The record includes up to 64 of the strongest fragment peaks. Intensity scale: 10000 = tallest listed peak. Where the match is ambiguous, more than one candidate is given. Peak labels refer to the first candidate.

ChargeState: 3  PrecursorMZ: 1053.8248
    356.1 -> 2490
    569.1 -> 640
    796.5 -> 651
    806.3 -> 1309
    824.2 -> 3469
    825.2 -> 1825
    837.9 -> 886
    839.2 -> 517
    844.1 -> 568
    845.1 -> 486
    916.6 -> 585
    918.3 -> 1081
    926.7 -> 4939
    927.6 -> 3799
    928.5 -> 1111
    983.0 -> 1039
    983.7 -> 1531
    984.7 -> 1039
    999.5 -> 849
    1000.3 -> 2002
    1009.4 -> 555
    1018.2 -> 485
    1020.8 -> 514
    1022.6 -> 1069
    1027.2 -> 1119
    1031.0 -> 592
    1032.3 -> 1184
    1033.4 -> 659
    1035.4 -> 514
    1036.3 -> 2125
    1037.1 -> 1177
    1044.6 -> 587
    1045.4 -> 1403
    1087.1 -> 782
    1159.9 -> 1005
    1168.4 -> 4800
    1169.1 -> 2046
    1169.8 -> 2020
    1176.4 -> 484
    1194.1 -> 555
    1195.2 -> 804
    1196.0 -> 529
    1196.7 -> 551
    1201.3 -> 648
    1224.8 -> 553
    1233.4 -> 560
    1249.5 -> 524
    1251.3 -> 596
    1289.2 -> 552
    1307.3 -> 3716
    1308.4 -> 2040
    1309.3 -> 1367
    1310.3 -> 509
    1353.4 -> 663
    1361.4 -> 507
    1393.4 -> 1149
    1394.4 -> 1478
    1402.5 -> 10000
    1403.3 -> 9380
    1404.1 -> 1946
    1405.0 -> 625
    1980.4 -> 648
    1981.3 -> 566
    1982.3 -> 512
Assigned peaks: 356.1 [y3], 569.1 [y5], 806.3 [b9-H2O], 824.2 [b9], 825.2 [b9 13C], 844.1 [y7], 918.3 [y15-NH3++ or y15-H2O++], 926.7 [y15++], 983.7 [y16++], 1018.2 [b11-H2O], 1036.3 [b11], 1037.1 [b11 13C], 1159.9 [y20-NH3++ or y20-H2O++], 1168.4 [y20++], 1176.4 [b13-H2O], 1201.3 [y10], 1224.8 [y21++], 1307.3 [b14], 1308.4 [b14 13C], 1361.4 [y24++], 1393.4 [b26-H2O++], 1402.5 [b26++]
Rank 1: APIGVGDTIPDGTLPYFDENDQM[Oxidation]QNVSIH
Chance of being right: 90%
Molecular formula: C137H207N35O49S; Calculated mass: 3158.4503 Da; Precursor mass error: +0.7 ppm; Measured neutral mass: 3158.453 Da; Cleavage: one end was not made by the enzyme; Order not shown by the fragments: A1-V5, G6-T8, P10-D11, G12-T13, P15-E19, N20-Q22, M23-Q24, N25-V26, S27-H29

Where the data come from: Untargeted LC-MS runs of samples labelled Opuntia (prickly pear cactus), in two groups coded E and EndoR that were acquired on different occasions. Proteolysis was carried out with trypsin. The experiment used CID for fragmentation. MS2 resolution: low (0.5 m/z tolerance).